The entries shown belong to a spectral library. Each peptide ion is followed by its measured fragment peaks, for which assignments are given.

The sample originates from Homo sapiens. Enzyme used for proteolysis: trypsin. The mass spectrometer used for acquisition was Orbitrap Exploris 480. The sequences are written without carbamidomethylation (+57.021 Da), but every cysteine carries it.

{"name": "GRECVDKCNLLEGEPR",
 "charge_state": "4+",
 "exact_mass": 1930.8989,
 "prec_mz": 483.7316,
 "mz": [120.080, 129.065, 129.102, 133.042, 136.076, 141.066, 143.118, 147.113, 159.077, 159.092, 171.113, 175.119, 197.128, 214.155, 215.139, 225.125, 226.451, 228.134, 230.114, 243.133, 255.145, 270.648, 272.172, 288.202, 299.169, 368.190, 374.254, 403.230, 454.742, 458.235, 466.245, 474.698, 475.737, 498.232, 503.204, 503.289, 507.932, 509.766, 510.268, 518.772, 540.287, 544.320, 551.719, 554.767, 560.238, 568.308, 569.264, 587.279, 597.311, 601.314, 602.275, 602.781, 603.818, 608.266, 611.309, 616.777, 632.333, 698.359, 700.360, 717.303, 795.403, 797.428, 908.476, 1036.528],
 "relInt": [437, 186, 498, 215, 732, 116, 836, 133, 117, 171, 557, 484, 764, 263, 516, 155, 999, 220, 220, 124, 238, 149, 774, 254, 289, 145, 119, 175, 209, 694, 188, 154, 489, 129, 128, 240, 297, 370, 728, 306, 185, 159, 128, 151, 686, 150, 197, 970, 303, 131, 128, 327, 370, 209, 234, 188, 351, 776, 281, 415, 806, 521, 308, 122],
 "annotation": ["", "", "", "immonium C(cam)", "", "", "", "", "", "", "", "y1", "", "", "", "", "", "", "", "", "y2-NH3", "", "y2", "", "", "", "", "", "", "y4", "", "", "", "", "b4", "", "", "", "", "", "", "", "b9-NH3^2", "", "b9^2", "", "y5-H2O", "y5", "", "", "b5", "", "", "b10-NH3^2", "", "b10^2", "", "", "y6", "b6", "", "", "", ""]}
Estimated confidence: 0.99

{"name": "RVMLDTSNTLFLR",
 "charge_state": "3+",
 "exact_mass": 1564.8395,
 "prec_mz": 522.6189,
 "mz": [120.081, 129.103, 130.086, 130.710, 139.987, 157.246, 175.119, 226.433, 226.465, 255.711, 344.214, 435.271, 548.361, 559.966, 615.334, 627.321, 654.818, 659.016, 688.376, 698.373, 716.378, 746.432, 763.448, 775.397, 907.682, 1059.046],
 "relInt": [119, 261, 115, 100, 113, 105, 173, 669, 999, 117, 116, 257, 157, 126, 393, 227, 122, 129, 106, 168, 168, 172, 131, 130, 109, 129],
 "annotation": ["b2-NH3^2", "", "", "", "", "", "y1", "", "", "", "", "y3", "y4", "", "b5", "", "", "", "", "b6-H2O", "b6", "y6-NH3", "y6", "", "", ""]}
Estimated confidence: 0.99

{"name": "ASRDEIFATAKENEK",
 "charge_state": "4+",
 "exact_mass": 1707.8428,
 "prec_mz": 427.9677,
 "mz": [120.081, 127.086, 129.102, 130.086, 143.081, 143.118, 145.097, 147.113, 171.076, 171.113, 173.092, 175.118, 191.118, 197.128, 219.113, 226.434, 226.467, 258.144, 266.129, 276.155, 287.151, 313.666, 314.170, 322.672, 324.171, 329.193, 347.220, 359.691, 386.700, 390.197, 401.207, 410.214, 413.213, 415.206, 419.206, 430.204, 435.235, 436.724, 445.733, 488.208, 492.722, 493.216, 510.261, 510.762, 519.260, 519.768, 531.253, 540.604, 544.264, 546.610, 559.247, 586.783, 601.282, 602.294, 644.337, 647.337, 672.331, 714.361, 718.371, 748.366, 819.417, 874.394, 890.463, 891.448],
 "relInt": [999, 34, 310, 87, 80, 123, 120, 101, 39, 70, 66, 94, 138, 37, 101, 47, 54, 38, 42, 35, 34, 45, 60, 239, 36, 49, 34, 93, 77, 63, 41, 199, 46, 46, 146, 56, 161, 82, 248, 84, 77, 59, 44, 51, 217, 112, 153, 39, 34, 70, 580, 53, 194, 34, 46, 142, 206, 54, 170, 34, 220, 122, 73, 42],
 "annotation": ["immonium F", "", "y1-H2O", "y1-NH3", "", "", "internal AT-CO", "y1", "", "", "internal AT", "", "internal FA-CO", "", "internal FA", "", "", "y2-H2O", "", "y2", "", "", "", "", "y5^2", "", "", "y6^2", "", "y3", "y7-H2O^2", "y7^2", "", "", "", "b4", "", "", "y8^2", "internal SRDE", "", "", "y9-H2O^2", "y9-H2O^2 M+1", "y9^2", "", "a5", "", "", "y14^3", "b5", "", "", "", "a6", "y5", "b6", "", "y6", "", "y7", "", "y8", ""]}
Estimated confidence: 0.99

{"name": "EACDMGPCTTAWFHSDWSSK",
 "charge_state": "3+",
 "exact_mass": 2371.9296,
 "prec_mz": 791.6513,
 "mz": [127.087, 129.102, 133.043, 136.076, 147.114, 155.082, 159.092, 161.256, 166.061, 173.092, 181.110, 183.077, 185.056, 192.078, 201.087, 209.104, 226.430, 226.460, 230.096, 234.145, 258.090, 261.156, 266.758, 276.065, 315.113, 321.123, 321.177, 343.106, 347.104, 361.117, 367.125, 372.170, 407.109, 423.695, 458.135, 476.145, 499.198, 507.258, 531.200, 672.327, 709.317, 806.845, 807.344, 833.424, 846.371, 855.370, 883.883, 949.406, 993.440, 1000.003, 1006.916, 1007.437, 1082.036, 1179.518, 1180.537, 1250.563, 1252.576, 1351.600, 1452.647, 1612.661],
 "relInt": [190, 305, 999, 150, 235, 220, 98, 80, 87, 310, 112, 327, 118, 85, 97, 502, 207, 780, 138, 176, 130, 84, 77, 478, 262, 130, 252, 418, 151, 106, 411, 109, 152, 101, 944, 167, 86, 362, 98, 310, 489, 108, 172, 112, 683, 480, 448, 151, 534, 136, 103, 104, 132, 435, 225, 357, 127, 282, 194, 109],
 "annotation": ["internal GP-CO", "y1-H2O", "immonium C(cam)", "", "y1", "internal GP", "immonium W", "", "", "a2", "", "b2-H2O", "", "", "b2", "", "", "", "internal PC-CO", "y2", "internal PC", "", "", "internal CD", "internal GPC", "", "y3", "b3-H2O", "internal ACD", "b3", "", "", "", "y7^2", "b4-H2O", "b4", "", "y4", "", "", "y6", "y13^2", "y13^2 M+1", "", "y7", "y14^2", "y15^2", "y16^2", "y8", "", "y17^2", "", "", "y9", "", "y10", "", "y11", "y12", "y13"]}
Estimated confidence: 0.99